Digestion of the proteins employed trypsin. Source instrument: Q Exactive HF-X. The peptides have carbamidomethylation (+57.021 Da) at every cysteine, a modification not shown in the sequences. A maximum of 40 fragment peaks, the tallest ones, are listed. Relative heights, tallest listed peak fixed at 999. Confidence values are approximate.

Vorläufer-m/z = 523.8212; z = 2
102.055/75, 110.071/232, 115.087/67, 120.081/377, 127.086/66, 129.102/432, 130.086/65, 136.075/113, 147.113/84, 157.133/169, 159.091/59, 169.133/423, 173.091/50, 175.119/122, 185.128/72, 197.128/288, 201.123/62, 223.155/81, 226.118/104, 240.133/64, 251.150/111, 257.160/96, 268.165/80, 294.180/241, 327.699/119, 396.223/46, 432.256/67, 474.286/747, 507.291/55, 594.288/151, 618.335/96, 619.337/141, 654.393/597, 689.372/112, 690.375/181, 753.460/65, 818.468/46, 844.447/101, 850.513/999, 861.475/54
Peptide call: VPPVPLTAPR - very high, 99%
Modified residues: none; Theoretical neutral mass: 1045.6284 Da; Mass error: -0.5 ppm; Backbone bonds with an ion: 5 of 9; Neutral mass: 1045.628 Da; Order taken from the database: P5-P9
Fragment assignments: 175.119 (y1), 654.393 (y6), 327.699 (y6^2), 753.460 (y7), 850.513 (y8), 474.286 (y9^2), 197.128 (b2), 294.180 (b3), 169.133 (a2), 173.091 (internal-TA)